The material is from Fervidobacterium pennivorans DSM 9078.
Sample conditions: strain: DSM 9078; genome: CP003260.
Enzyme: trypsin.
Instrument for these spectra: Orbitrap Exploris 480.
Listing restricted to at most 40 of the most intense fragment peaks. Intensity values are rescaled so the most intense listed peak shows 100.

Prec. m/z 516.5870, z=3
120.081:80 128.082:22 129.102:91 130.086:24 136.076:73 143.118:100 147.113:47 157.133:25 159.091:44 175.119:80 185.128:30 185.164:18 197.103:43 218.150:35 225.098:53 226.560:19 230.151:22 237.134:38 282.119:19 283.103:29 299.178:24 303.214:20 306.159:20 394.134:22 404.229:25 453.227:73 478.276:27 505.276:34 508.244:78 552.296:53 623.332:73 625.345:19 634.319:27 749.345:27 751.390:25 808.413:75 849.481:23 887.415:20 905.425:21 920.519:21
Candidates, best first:
#1 GIVHAFSSDETWAK - 0.99
Formula: C70H102N18O22 | Theoretical neutral mass: 1546.7416 Da | Intensity explained: 36% | Source protein: Hydrolase, TatD family (Ferpe_1003, H9UC69) | Residues: 160-173 | Protein's organism: Fervidobacterium pennivorans
Matched peaks: 143.12 a2, 129.10 y1-H2O, 120.08 imm. F, 147.11 y1, 159.09 imm. W, 218.15 y2, 505.28 y4, 634.32 y5, 749.35 y6, 478.28 b5, 404.23 y3, 130.09 y1-NH3, 625.35 b6